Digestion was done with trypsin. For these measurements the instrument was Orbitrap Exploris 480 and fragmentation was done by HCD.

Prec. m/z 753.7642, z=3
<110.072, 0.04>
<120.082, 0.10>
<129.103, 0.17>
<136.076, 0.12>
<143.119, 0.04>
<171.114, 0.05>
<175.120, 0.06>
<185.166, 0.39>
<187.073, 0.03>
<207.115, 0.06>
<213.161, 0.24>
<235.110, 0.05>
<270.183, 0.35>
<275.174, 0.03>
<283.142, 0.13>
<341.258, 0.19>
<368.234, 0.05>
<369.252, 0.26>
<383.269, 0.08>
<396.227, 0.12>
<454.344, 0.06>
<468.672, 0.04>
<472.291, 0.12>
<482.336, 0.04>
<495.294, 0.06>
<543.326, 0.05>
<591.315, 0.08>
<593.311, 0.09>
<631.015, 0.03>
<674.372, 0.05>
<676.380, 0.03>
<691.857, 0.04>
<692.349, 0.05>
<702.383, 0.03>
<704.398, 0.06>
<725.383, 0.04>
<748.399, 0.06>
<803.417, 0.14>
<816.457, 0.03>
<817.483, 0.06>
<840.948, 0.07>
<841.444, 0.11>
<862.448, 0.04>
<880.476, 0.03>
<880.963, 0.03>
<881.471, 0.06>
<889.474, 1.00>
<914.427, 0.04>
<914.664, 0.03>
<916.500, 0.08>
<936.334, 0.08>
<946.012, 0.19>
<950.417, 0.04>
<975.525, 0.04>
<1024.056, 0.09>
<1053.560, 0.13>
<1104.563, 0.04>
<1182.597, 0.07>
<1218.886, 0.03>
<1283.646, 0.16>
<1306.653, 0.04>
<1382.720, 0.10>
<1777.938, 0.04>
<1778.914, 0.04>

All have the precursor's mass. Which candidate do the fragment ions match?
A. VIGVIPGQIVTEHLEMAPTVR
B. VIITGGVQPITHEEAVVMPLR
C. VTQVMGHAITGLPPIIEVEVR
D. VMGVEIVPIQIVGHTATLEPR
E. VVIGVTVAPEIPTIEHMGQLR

Candidate A, VIGVIPGQIVTEHLEMAPTVR.

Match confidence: 0.99
Peaks accounted for: imm(H) (110.072), IG-CO internal (143.119), IG internal (171.114), y1 (175.120), a2 (185.166), b2 (213.161), b3 (270.183), PGQ internal (283.142), a4 (341.258), b4 (369.252), IGVI internal (383.269), IPGQ internal (396.227), a5 (454.344), y4 (472.291), b5 (482.336), PGQIV internal (495.294), y5 (543.326), y6 (674.372), y12^2 (691.857), y13^2 (748.399), y7 (803.417), y15^2 (840.948), y15^2 M+1 (841.444), y16-H2O^2 (880.476), y16-NH3^2 (880.963), y16-NH3^2 M+1 (881.471), y16^2 (889.474), y8 (916.500), y17^2 (946.012), y19^2 (1024.056), y9 (1053.560), y10 (1182.597), y11 (1283.646), y12 (1382.720), y16 (1777.938)